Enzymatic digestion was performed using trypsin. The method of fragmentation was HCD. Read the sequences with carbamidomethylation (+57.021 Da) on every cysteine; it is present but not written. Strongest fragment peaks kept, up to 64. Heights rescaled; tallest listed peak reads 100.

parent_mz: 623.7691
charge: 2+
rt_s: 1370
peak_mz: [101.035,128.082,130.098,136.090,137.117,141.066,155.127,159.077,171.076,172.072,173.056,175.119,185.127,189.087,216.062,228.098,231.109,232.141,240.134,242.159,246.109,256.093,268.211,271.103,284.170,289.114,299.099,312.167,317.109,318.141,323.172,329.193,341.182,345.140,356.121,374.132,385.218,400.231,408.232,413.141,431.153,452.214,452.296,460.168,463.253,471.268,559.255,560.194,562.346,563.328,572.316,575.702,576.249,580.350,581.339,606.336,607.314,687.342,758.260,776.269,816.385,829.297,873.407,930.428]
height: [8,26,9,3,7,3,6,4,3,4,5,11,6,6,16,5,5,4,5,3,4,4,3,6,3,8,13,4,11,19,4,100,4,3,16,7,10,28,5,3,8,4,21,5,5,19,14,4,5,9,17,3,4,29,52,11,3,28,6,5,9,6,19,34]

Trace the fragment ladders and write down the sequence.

From precursor m/z 623.7691 and charge 2+, the neutral mass comes to 1245.524 Da.

y series, C-terminal end first, starting from the mass of water plus a proton (19.018):
y1 175.119: +156.101 = R
y2 232.141: +57.022 = G
y3 329.193: +97.052 = P
y4 400.231: +71.038 = A
y5 471.268: +71.037 = A
y6 572.316: +101.048 = T
y7 687.342: +115.026 = D
y8 816.385: +129.043 = E
y9 873.407: +57.022 = G
y10 930.428: +57.021 = G
What is left from the last y ion to MH+: 316.10 = a gap, not read here

b ladder, read from the N-terminal end, beginning with a proton (1.007):
b1 101.035: +100.028 = G with the terminal +43.01
b2 216.062: +115.027 = D
b3 317.109: +101.047 = T
b4 374.132: +57.023 = G
b5 431.153: +57.021 = G
b6 560.194: +129.041 = E
b8 776.269: +216.075 = a gap that fits D + T, or E + S (order open)

Assigned peptide [Carbamyl]-GDTGGEDTAAPGR, theoretical mass 1245.522 Da.

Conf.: near certain
Matched peaks:
329.193 y(3)
930.428 y(10)
400.231 y(4)
687.342 y(7)
873.407 y(9)
471.268 y(5)
572.316 y(6)
216.062 b(2)
356.121 b(4)-H2O
299.099 b(3)-H2O
317.109 b(3)
175.119 y(1)
816.385 y(8)
431.153 b(5)
289.114 a(3)
101.035 b(1)
374.132 b(4)
758.260 b(8)-H2O
829.297 b(9)-H2O
240.134 int AAP
776.269 b(8)
232.141 y(2)
312.167 y(3)-NH3
159.077 int TG
560.194 b(6)
341.182 int TAAP
141.066 int TG-H2O
413.141 b(5)-H2O
345.140 int TGGE